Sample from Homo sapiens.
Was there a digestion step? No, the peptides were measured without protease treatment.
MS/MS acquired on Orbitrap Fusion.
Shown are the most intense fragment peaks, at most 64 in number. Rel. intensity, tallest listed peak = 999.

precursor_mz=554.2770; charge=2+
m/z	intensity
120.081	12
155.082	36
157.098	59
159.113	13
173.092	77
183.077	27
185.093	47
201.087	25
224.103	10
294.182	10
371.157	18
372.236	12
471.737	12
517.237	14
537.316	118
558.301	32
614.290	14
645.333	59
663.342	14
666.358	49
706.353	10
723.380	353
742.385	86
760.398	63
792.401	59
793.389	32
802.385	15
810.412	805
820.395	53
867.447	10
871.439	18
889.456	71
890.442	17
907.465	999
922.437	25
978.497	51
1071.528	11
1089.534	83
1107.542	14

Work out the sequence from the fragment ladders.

Given a precursor m/z of 554.2770 and a charge of 2+, the neutral mass equals 1106.539 Da.

y series, read from the C-terminus, beginning at water plus a proton (19.018):
y2 294.182: +275.164 = a gap (could be F + K, in either order)
y4 537.316: +243.134 = a gap (could be D + K, or R + S, in either order)
y5 666.358: +129.042 = E
y6 723.380: +57.022 = G
y7 810.412: +87.032 = S
y8 907.465: +97.053 = P
y9 978.497: +71.032 = A
The whole peptide (MH+) lies 129.05 above the last y ion, matching E

Together the steps give EAPSGE<gap 243.134><gap 275.164>, with each open stretch written as its mass.

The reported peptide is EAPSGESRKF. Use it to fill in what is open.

- SR: calculated 243.133, observed 243.134
- KF: calculated 275.163, observed 275.164
Its calculated mass is 1106.536 Da, and the precursor gives 1106.539.

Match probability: 0.99
Ion assignments:
120.081,imm(F)
157.098,internal PS-CO
173.092,a_2
183.077,b_2-H2O
185.093,internal PS
201.087,b_2
294.182,y_2
371.157,internal PSGE
372.236,internal SRK
471.737,b_9 2+
537.316,y_4
614.290,internal PSGESR
666.358,y_5
706.353,y_6-NH3
723.380,y_6
792.401,y_7-H2O
793.389,y_7-NH3
810.412,y_7
889.456,y_8-H2O
890.442,y_8-NH3
907.465,y_8
978.497,y_9
1107.542,parent